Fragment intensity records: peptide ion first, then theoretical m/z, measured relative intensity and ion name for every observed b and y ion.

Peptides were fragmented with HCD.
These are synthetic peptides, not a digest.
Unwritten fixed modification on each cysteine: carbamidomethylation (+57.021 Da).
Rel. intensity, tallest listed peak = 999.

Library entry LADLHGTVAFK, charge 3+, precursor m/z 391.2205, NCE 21
147.113 74 y1
185.128 84 b2
294.181 74 y2
380.211 138 y7^2+
436.753 129 y8^2+
494.267 427 y9^2+
529.785 999 y10^2+
622.356 86 y6

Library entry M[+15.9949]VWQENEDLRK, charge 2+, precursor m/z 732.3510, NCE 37
147.113 77 y1
247.111 515 b2
303.214 133 y2
416.298 999 y3
433.190 260 b3
531.325 139 y4
609.299 77 y9^2+
774.410 347 y6
903.453 791 y7
1031.512 618 y8
1217.591 838 y9
1316.659 61 y10

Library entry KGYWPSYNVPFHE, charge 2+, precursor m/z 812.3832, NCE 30
148.060 8 y1
186.124 39 b2
285.119 776 y2
349.187 144 b3
432.188 110 y3
498.732 30 b8^2+
529.241 999 y4
535.266 530 b4
545.254 62 y9^2+
548.267 28 b9^2+
596.793 15 b10^2+
628.309 84 y5
632.319 32 b5
638.293 51 y10^2+
719.351 26 b6
738.857 150 b12^2+
742.352 45 y6
882.414 49 b7
905.415 39 y7
992.447 66 y8
996.457 99 b8
1089.500 627 y9
1095.526 373 b9
1192.579 26 b10
1275.579 80 y10
1339.647 191 b11
1438.643 12 y11
1495.664 25 y12

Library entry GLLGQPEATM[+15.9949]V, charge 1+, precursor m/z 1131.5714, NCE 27
171.113 11 b2
265.122 23 y2
284.197 25 b3
341.218 17 b4
366.169 40 y3
437.206 33 y4
469.277 57 b5
566.249 7 y5
566.330 15 b6
663.302 999 y6
695.372 47 b7
766.409 87 b8
791.360 22 y7
848.382 36 y8
867.457 73 b9
961.466 33 y9
1014.492 44 b10

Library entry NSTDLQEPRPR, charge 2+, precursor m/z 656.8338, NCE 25
175.119 121 y1
272.172 151 y2
391.717 46 y6^2+
448.259 999 y7^2+
505.773 57 y8^2+
525.326 887 y4
531.241 59 b5
556.296 89 y9^2+
599.812 135 y10^2+
654.368 64 y5
659.299 45 b6
782.427 55 y6
788.342 269 b7
1041.496 67 b9
1198.617 84 y10

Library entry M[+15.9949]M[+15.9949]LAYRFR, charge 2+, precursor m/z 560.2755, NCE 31
175.119 999 y1
295.078 457 b2
321.180 62 y4^2+
322.187 380 y2
408.162 117 b3
413.240 453 y6^2+
641.352 217 y4
712.389 418 y5
825.473 361 y6
945.432 76 b7

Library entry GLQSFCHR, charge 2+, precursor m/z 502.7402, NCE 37
171.113 227 b2
175.119 457 y1
299.171 47 b3
310.142 54 y4^2+
312.178 248 y2
353.658 39 y5^2+
472.209 326 y3
619.277 374 y4
706.309 999 y5
834.368 485 y6

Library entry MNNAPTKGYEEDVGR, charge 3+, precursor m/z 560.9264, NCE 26
175.119 11 y1
232.140 44 y2
246.091 221 b2
331.209 86 y3
352.664 9 y6^2+
360.134 110 b3
407.697 4 b8^2+
431.171 104 b4
434.196 4 y7^2+
446.236 62 y4
462.707 7 y8^2+
489.229 2 b9^2+
526.754 59 y9^2+
528.224 2 b5
553.750 11 b10^2+
575.278 98 y5
577.278 44 y10^2+
618.272 5 b11^2+
625.804 999 y11^2+
661.323 307 y12^2+
675.785 9 b12^2+
704.321 79 y6
718.344 564 y13^2+
725.319 3 b13^2+
757.366 4 b7
775.366 356 y14^2+
814.388 15 b8
867.384 21 y7
924.406 94 y8
977.451 11 b9
1052.501 11 y9
1106.494 6 b10
1153.548 8 y10
1250.601 16 y11

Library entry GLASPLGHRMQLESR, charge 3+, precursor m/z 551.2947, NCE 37
171.113 444 b2
175.119 151 y1
242.150 192 b3
262.151 358 y2
528.772 105 y8^2+
557.283 482 y9^2+
613.825 296 y10^2+
632.336 105 y5
662.351 999 y11^2+
705.867 452 y12^2+
741.386 914 y13^2+
763.377 90 y6

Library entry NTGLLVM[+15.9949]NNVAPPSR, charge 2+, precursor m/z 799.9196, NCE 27
175.119 21 y1
216.098 124 b2
262.151 8 y2
273.119 123 b3
359.204 64 y3
386.203 138 b4
456.257 999 y4
499.287 76 b5
501.245 6 y9^2+
527.294 200 y5
550.779 10 y10^2+
598.356 36 b6
607.322 11 y11^2+
626.362 33 y6
663.864 8 y12^2+
692.374 14 y13^2+
740.405 35 y7
742.898 6 y14^2+
745.391 13 b7
854.448 76 y8
859.434 9 b8
973.477 14 b9
1001.483 165 y9
1072.546 33 b10
1100.552 145 y10
1143.583 68 b11
1213.636 107 y11
1240.635 4 b12
1326.720 11 y12
1383.741 24 y13
1424.720 2 b14

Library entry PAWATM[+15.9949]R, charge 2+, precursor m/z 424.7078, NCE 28
169.097 699 b2
175.119 174 y1
340.663 126 y5^2+
355.176 150 b3
423.202 127 y3
426.214 80 b4
494.239 534 y4
680.318 999 y5
751.356 654 y6

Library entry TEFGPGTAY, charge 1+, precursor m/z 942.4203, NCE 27
182.081 21 y1
231.098 87 b2
253.118 19 y2
354.166 47 y3
378.166 26 b3
411.187 29 y4
435.187 55 b4
508.240 999 y5
565.262 521 y6
589.262 60 b6
690.309 113 b7
712.330 346 y7
761.346 135 b8
841.373 21 y8

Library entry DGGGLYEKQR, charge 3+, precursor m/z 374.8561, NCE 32
173.056 132 b2
175.119 999 y1
216.140 64 y3^2+
303.178 173 y2
362.193 435 y5^2+
418.735 134 y6^2+
431.272 422 y3
447.246 128 y7^2+
475.756 182 y8^2+
504.267 288 y9^2+
560.315 562 y4
723.378 653 y5

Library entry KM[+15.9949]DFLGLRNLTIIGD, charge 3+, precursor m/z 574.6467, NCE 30
134.045 407 y1
191.066 580 y2
304.150 171 y3
391.165 30 b3
489.266 18 b8^2+
518.282 114 y5
538.233 18 b4
546.287 50 b9^2+
602.829 69 b10^2+
631.366 138 y6
651.317 31 b5
653.353 631 b11^2+
709.895 999 b12^2+
766.437 215 b13^2+
794.948 52 b14^2+
901.510 18 y8
1418.782 27 b12